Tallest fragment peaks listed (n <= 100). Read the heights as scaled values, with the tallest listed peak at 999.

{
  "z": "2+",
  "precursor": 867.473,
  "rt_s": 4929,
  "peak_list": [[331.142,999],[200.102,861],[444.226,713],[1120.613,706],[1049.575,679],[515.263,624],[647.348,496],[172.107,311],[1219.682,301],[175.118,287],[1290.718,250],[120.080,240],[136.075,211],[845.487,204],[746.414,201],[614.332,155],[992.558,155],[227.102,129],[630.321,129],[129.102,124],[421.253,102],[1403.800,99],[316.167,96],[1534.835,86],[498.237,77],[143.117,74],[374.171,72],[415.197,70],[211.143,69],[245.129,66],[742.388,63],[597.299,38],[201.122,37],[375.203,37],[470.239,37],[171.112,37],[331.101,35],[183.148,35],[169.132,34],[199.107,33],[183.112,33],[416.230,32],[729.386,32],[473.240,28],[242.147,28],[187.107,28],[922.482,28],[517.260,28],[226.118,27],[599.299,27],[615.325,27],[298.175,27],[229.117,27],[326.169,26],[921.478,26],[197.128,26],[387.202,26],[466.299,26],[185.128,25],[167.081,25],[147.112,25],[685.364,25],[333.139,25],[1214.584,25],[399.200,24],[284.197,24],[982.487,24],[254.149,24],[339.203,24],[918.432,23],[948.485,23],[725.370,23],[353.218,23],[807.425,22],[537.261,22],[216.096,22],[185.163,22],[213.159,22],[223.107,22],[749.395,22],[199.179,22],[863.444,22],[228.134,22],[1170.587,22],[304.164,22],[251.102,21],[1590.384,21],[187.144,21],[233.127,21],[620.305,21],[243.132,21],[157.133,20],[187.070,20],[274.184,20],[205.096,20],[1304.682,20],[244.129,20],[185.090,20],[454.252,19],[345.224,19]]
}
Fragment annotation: [(120.080, "Imm-F"), (143.117, "internal AV-CO"), (157.133, "internal LA-CO"), (169.132, "internal VP-CO"), (171.112, "internal AV"), (172.107, "a2"), (175.118, "y1"), (185.128, "internal LA"), (197.128, "internal VP"), (199.107, "internal PE-CO"), (200.102, "b2"), (205.096, "internal GF"), (227.102, "internal PE"), (228.134, "internal VAG"), (242.147, "internal AVA"), (245.129, "internal ML"), (274.184, "y2"), (284.197, "internal LAV"), (304.164, "internal GFV"), (316.167, "internal AML"), (326.169, "internal VPE"), (331.142, "b3"), (374.171, "internal PEF"), (375.203, "internal VAGF"), (387.202, "internal AMLA"), (416.230, "a4"), (421.253, "y3"), (444.226, "b4"), (473.240, "internal VPEF"), (515.263, "b5"), (614.332, "b6"), (630.321, "y5-NH3"), (647.348, "y5"), (685.364, "b7"), (729.386, "y6-NH3"), (742.388, "b8"), (746.414, "y6"), (845.487, "y7"), (992.558, "y8"), (1049.575, "y9"), (1120.613, "y10"), (1219.682, "y11"), (1290.718, "y12"), (1403.800, "y13"), (1534.835, "y14")]
Hits:
#1 [+57.0215]-AAMLAVAGFVVPEFVR	75%
Neutral mass: 1732.931 Da

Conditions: The sample analysed here came from Phaeodactylum tricornutum. Sample conditions: material: cells. The proteins underwent trypsin digestion. Which instrument? Q Exactive Plus.